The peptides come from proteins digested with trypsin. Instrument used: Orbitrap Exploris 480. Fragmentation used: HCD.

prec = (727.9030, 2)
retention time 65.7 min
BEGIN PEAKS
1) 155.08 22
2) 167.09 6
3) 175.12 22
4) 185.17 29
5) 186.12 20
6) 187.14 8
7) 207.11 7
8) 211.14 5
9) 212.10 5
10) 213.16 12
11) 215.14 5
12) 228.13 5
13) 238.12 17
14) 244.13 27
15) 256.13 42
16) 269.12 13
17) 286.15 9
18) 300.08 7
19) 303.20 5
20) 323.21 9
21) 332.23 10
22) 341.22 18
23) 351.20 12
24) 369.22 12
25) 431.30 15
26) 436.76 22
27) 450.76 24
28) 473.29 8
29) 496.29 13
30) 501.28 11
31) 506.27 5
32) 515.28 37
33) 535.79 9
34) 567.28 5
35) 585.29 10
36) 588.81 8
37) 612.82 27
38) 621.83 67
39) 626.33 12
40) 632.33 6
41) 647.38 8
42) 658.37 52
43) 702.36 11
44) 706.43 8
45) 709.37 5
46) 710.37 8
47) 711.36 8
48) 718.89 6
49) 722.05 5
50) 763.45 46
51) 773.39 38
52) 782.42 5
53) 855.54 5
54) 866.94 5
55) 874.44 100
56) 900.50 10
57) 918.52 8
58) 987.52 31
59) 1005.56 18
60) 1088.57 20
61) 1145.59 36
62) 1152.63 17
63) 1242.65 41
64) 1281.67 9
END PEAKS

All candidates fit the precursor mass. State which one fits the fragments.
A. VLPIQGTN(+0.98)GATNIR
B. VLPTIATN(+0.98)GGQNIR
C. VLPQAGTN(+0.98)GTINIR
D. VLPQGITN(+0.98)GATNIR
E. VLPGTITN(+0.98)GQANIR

VLPGTITN(+0.98)GQANIR, candidate E.

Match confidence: 0.99
Peak annotations: y8 = 874.44, y12(2+) = 621.83, y6 = 658.37, PGT internal = 256.13, y12 = 1242.65, y7 = 773.39, y11 = 1145.59, y9 = 987.52, a2 = 185.17, y12-H2O(2+) = 612.82, PG internal = 155.08, y1 = 175.12, y10 = 1088.57, PGT-H2O internal = 238.12, LPGT internal = 369.22, b2 = 213.16, PGTITN(+0.98) internal = 585.29, y10-H2O(2+) = 535.79, y4 = 473.29, TI-CO internal = 187.14, TI internal = 215.14, NI internal = 228.13, LP internal = 211.14